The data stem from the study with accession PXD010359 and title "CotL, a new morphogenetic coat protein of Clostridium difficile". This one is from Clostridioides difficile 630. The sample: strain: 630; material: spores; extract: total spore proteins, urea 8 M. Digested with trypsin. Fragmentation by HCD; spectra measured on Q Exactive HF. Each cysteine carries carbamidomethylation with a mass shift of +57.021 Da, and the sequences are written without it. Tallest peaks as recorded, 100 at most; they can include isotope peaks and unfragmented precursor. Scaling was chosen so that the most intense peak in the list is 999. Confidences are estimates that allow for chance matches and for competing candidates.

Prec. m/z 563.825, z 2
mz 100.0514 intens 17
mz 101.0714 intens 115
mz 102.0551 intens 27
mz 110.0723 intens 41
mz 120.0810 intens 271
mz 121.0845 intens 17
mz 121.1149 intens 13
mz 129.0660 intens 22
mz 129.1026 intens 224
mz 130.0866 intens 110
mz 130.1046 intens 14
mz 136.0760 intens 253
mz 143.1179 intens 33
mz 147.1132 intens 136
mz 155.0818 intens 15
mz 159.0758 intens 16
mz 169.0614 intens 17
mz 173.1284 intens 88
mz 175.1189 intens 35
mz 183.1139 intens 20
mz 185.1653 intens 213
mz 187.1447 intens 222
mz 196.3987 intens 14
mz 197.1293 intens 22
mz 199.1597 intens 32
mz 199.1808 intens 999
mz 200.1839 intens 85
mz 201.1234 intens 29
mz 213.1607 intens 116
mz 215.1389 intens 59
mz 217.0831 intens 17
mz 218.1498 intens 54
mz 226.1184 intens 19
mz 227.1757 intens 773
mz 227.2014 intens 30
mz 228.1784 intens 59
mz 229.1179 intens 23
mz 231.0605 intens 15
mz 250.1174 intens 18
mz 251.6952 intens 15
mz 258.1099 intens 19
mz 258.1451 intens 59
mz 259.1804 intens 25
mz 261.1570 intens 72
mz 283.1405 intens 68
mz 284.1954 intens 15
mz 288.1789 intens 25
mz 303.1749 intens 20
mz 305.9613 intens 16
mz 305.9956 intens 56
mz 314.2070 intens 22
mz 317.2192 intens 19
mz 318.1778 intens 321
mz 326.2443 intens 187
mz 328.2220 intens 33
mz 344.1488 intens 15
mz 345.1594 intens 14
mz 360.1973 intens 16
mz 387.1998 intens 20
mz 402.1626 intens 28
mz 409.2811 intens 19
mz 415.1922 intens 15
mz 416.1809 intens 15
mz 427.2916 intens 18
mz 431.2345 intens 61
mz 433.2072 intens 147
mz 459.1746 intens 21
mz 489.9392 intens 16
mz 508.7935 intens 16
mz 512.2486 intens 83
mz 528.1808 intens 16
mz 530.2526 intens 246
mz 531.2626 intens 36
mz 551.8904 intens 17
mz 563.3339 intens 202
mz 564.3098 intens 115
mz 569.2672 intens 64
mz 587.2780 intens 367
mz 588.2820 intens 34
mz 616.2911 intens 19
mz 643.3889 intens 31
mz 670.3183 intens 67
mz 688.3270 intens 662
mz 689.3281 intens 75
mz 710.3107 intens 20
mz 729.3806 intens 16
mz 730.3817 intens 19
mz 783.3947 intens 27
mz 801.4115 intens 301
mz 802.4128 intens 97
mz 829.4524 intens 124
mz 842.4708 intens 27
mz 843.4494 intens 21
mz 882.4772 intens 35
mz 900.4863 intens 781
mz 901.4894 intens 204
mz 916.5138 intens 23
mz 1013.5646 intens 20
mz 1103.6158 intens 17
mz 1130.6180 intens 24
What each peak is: 147.1132 y1, 261.1570 y3, 318.1778 y4, 433.2072 y5, 530.2526 y6, 587.2780 y7, 688.3270 y8, 801.4115 y9, 900.4863 y10, 1013.5646 y11, 227.1757 b2, 326.2443 b3, 129.1026 y1-H2O, 130.0866 y1-NH3, 416.1809 y5-NH3, 670.3183 y8-H2O, 783.3947 y9-H2O, 882.4772 y10-H2O, 199.1808 a2, 155.0818 internal GP, 159.0758 internal TG, 185.1653 internal IV-CO, 187.1447 internal IT-CO, 197.1293 internal IT-H2O, 213.1607 internal IV, 215.1389 internal IT, 314.2070 internal VIT, 427.2916 internal IVIT, 130.1046 y1-H2O 13C, 200.1839 a2 13C, 228.1784 b2 13C, 588.2820 y7 13C, 689.3281 y8 13C, 802.4128 y9 13C, 901.4894 y10 13C
Matches:
* LIVITGPN[+0.9840]GGGK (99%)
Modifications: deamidation on N8; Monoisotopic mass: 1125.6394 Da; Residues the ladder does not order: none